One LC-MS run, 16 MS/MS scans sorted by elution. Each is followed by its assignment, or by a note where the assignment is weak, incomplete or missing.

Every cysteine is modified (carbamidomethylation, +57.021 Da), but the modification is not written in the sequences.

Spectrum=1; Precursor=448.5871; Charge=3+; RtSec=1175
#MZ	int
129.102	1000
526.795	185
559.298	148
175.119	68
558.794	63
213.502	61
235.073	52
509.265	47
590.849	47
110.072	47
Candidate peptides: {"VKVVPRDEM(ox)VR": "90%"}
Modified residues: oxidation on M9; Elemental formula: C57H102N18O17S; Monoisotopic mass: 1342.7391 Da; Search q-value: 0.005
Ion assignments:
mz,ion
175.119,y1
509.265,y8++
526.795,y9-CH4SO++
558.794,y9++

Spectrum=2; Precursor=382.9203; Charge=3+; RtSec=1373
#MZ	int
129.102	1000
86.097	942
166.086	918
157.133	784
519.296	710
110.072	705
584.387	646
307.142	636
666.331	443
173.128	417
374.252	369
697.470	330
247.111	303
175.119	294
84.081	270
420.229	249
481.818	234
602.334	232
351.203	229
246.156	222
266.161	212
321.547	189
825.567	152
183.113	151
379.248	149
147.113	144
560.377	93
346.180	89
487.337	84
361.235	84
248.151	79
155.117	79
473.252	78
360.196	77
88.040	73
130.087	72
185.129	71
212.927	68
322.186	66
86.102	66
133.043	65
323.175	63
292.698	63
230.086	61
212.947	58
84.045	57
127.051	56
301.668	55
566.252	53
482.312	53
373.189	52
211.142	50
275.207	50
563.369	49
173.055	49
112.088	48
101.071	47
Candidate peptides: {"AIHKLPLKAR": "99%"}
Modified residues: none; Elemental formula: C53H95N17O11; Monoisotopic mass: 1145.7397 Da; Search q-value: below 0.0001
Ion assignments:
mz,ion
84.081,imm. K-NH3
86.097,imm. L/I
110.072,imm. H
112.088,imm. R-NH3
157.133,a2
175.119,y1
185.129,b2
246.156,y2
292.698,y5++
321.547,y8+++
322.186,b3
374.252,y3
379.248,internal IHK
481.818,y8++
487.337,y4
563.369,b5
584.387,y5
697.470,y6
825.567,y7

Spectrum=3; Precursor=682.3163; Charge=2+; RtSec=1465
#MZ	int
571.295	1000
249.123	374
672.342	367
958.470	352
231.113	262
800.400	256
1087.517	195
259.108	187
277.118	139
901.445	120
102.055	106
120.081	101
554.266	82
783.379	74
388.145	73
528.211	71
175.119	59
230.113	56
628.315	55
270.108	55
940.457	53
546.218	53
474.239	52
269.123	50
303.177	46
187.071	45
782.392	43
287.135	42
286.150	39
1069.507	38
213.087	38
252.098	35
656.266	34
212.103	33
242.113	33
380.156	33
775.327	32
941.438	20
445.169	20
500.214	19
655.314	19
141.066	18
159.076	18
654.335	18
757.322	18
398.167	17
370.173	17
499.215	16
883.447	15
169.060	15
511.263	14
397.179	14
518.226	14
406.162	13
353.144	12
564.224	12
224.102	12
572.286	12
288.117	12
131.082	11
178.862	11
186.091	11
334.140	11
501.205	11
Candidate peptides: {"EFEGTQTPGNQR": "99%"}
Modified residues: none; Elemental formula: C56H86N18O22; Monoisotopic mass: 1362.6164 Da; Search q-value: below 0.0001
Ion assignments:
mz,ion
102.055,a1
120.081,imm. F
131.082,internal GT-CO
141.066,internal GT-H2O
159.076,internal GT
169.060,internal EG-H2O
175.119,y1
187.071,internal EG
212.103,internal TQ-H2O
230.113,internal TQ
249.123,a2
259.108,b2-H2O
269.123,internal PGN
270.108,internal EGT-H2O
277.118,b2
286.150,y2-NH3
287.135,internal GTQ
288.117,internal EGT
303.177,y2
334.140,internal FEG
370.173,internal TPGN
388.145,b3-H2O
406.162,b3
445.169,b4-H2O
474.239,y4
546.218,b5-H2O
554.266,y5-NH3
564.224,b5
571.295,y5
654.335,y6-H2O
655.314,y6-NH3
672.342,y6
775.327,b7-H2O
782.392,y7-H2O
783.379,y7-NH3
800.400,y7
883.447,y8-H2O
901.445,y8
940.457,y9-H2O
941.438,y9-NH3
958.470,y9
1069.507,y10-H2O
1087.517,y10

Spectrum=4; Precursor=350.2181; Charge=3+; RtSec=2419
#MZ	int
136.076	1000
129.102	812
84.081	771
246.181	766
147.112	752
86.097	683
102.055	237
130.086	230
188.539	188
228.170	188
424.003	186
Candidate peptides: {"VKVYEAIVK": "90%"}
Modified residues: none; Elemental formula: C50H85N11O13; Monoisotopic mass: 1047.6328 Da; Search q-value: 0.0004
Ion assignments:
mz,ion
84.081,imm. K-NH3
86.097,imm. L/I
102.055,imm. E
129.102,y1-H2O
130.086,y1-NH3
136.076,imm. Y
147.112,y1
228.170,b2
246.181,y2

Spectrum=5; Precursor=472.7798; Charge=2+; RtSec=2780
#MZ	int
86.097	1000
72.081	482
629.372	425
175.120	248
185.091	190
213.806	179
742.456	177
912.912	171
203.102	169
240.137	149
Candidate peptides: {"TTLAQAIAR": "90%"}
Modified residues: none; Elemental formula: C40H73N13O13; Monoisotopic mass: 943.5451 Da; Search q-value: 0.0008
Ion assignments:
mz,ion
86.097,imm. L/I
175.120,y1
185.091,b2-H2O
203.102,b2
629.372,y6
742.456,y7

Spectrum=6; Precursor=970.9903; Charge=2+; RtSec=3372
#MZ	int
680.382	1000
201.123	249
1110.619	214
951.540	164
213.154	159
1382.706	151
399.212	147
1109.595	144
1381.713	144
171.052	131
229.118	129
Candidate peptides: {"DIETTGNTSAASIPLASHR": "90%"}
Modified residues: none; Elemental formula: C80H133N25O31; Monoisotopic mass: 1939.9599 Da; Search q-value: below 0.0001
Ion assignments:
mz,ion
201.123,a2
229.118,b2
399.212,y3
680.382,y6
951.540,y9
1109.595,y11
1381.713,y14
1382.706,y14 isotope

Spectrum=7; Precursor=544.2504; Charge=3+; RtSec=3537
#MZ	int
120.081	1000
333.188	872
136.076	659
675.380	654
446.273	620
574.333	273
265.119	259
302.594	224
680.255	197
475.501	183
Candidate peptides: {"YEGSQDFETQLGTR": "90%"}
Modified residues: none; Elemental formula: C69H103N19O27; Monoisotopic mass: 1629.7271 Da; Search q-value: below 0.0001
Ion assignments:
mz,ion
120.081,imm. F
136.076,imm. Y
265.119,a2
333.188,y3
446.273,y4
574.333,y5
675.380,y6
680.255,b6

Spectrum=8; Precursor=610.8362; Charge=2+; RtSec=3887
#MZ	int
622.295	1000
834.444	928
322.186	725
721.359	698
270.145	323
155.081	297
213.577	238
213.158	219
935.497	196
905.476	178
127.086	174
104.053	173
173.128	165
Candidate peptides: {"VSTVLVGQDFR": "90%"}
Modified residues: none; Elemental formula: C54H89N15O17; Monoisotopic mass: 1219.6561 Da; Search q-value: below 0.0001
Ion assignments:
mz,ion
213.158,internal VL
270.145,b3-H2O
322.186,y2
622.295,y5
721.359,y6
834.444,y7

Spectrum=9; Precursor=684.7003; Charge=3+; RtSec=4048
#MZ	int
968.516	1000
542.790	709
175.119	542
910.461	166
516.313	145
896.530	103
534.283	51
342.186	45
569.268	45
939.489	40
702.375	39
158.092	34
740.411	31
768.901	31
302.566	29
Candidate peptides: {"ANREIGVLDPERADLIDR": "90%"}
Modified residues: none; Elemental formula: C86H146N28O30; Monoisotopic mass: 2051.0760 Da; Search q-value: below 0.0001
Ion assignments:
mz,ion
158.092,a2
175.119,y1
342.186,b3
516.313,y4
534.283,y9-NH3++
542.790,y9++
569.268,internal PERAD
702.375,y6
740.411,b7
768.901,b14++
939.489,b17++
968.516,b9

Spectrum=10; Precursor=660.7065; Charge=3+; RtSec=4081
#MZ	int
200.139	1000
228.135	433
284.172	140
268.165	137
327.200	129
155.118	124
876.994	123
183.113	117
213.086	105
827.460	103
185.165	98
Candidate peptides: {"NLVAVLRGENPKEYLHK": "60%"}
Ion assignments:
mz,ion
200.139,a2
228.135,b2
284.172,y2
327.200,b3
827.460,y14++
876.994,y15++

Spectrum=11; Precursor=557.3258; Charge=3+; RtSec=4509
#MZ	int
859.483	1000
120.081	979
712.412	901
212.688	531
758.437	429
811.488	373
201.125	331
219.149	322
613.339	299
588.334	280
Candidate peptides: {"AANRVTVVTAVDNLVK": "90%"}
Modified residues: none; Elemental formula: C72H128N22O23; Monoisotopic mass: 1668.9523 Da; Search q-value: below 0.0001; Source protein: N-acetyl-gamma-glutamyl-phosphate reductase (argC, A0ACD4BA41); Location: 306-321
Ion assignments:
mz,ion
201.125,internal VT
588.334,y5
613.339,b6
712.412,b7
758.437,y7
811.488,b8
859.483,y8

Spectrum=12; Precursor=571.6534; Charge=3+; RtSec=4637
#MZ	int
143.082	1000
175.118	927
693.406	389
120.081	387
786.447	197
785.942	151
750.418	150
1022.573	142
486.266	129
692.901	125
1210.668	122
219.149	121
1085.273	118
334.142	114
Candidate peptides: {"AAADFVVVANRLPVDR": "90%"}
Modified residues: none; Elemental formula: C76H125N23O22; Monoisotopic mass: 1711.9370 Da; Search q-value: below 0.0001
Ion assignments:
mz,ion
120.081,imm. F
143.082,b2
175.118,y1
334.142,internal ADF
486.266,y4
692.901,y12++
750.418,y13++
785.942,y14++
786.447,y14++ isotope
1022.573,y9-NH3
1210.668,b12-NH3

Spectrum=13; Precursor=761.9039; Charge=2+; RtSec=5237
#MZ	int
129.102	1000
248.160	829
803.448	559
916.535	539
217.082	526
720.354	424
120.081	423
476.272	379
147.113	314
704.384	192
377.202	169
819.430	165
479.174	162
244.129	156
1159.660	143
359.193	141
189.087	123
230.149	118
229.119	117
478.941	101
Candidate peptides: {"TDFDKLVLDVETK": "99%"}
Modified residues: none; Elemental formula: C68H111N15O24; Monoisotopic mass: 1521.7926 Da; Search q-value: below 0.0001; Source protein: DNA-directed RNA polymerase subunit alpha (NMQ05_14460, A0ACD4B485); Location: 187-199
Ion assignments:
mz,ion
120.081,imm. F
129.102,y1-H2O
147.113,y1
189.087,a2
217.082,b2
229.119,internal LD
230.149,y2-H2O
244.129,internal DK
248.160,y2
359.193,y3-H2O
377.202,y3
476.272,y4
479.174,b4
704.384,y6
720.354,b6
803.448,y7
819.430,b7
916.535,y8
1159.660,y10

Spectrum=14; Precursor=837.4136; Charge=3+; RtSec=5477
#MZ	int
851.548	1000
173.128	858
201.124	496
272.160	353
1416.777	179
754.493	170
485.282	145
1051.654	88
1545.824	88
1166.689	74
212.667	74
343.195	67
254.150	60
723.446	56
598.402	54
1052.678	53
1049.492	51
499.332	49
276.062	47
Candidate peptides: {"SLAAACDEFESYDSLPGVVRPVK": "99%"}
Modified residues: only the fixed ones; Elemental formula: C110H172N28O37S; Monoisotopic mass: 2509.2159 Da; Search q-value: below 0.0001
Ion assignments:
mz,ion
173.128,a2
201.124,b2
254.150,b3-H2O
272.160,b3
276.062,internal CD
343.195,b4
499.332,y4
598.402,y5
754.493,y7
851.548,y8
1051.654,y10
1166.689,y11
1416.777,y13
1545.824,y14

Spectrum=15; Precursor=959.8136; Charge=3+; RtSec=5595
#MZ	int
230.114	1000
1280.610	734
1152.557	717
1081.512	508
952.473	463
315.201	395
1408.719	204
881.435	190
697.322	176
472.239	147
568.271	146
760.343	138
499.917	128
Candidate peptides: {"SAAIEGNIAKADEAQKQAEAALEEYTR": "90%"}
Modified residues: none; Elemental formula: C121H197N35O46; Monoisotopic mass: 2876.4152 Da; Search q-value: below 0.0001
Ion assignments:
mz,ion
230.114,b3
472.239,b5
568.271,y4
697.322,y5
881.435,y7
952.473,y8
1081.512,y9
1152.557,y10
1280.610,y11
1408.719,y12

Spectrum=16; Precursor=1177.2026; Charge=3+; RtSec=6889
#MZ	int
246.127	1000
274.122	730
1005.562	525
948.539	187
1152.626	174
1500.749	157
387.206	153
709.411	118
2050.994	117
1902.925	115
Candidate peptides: {"CILCAACTSSCPVFWTDGQYFGPAAIVNAHR": "90%"}
Modified residues: only the fixed ones; Elemental formula: C154H229N43O45S4; Monoisotopic mass: 3528.5836 Da; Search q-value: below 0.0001
Ion assignments:
mz,ion
246.127,a2
274.122,b2
387.206,b3
709.411,y6
948.539,y9
1005.562,y10
1152.626,y11
1902.925,y17

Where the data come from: Organism: Microbacterium sp. enzyme=trypsin. Instrument: Q Exactive HF.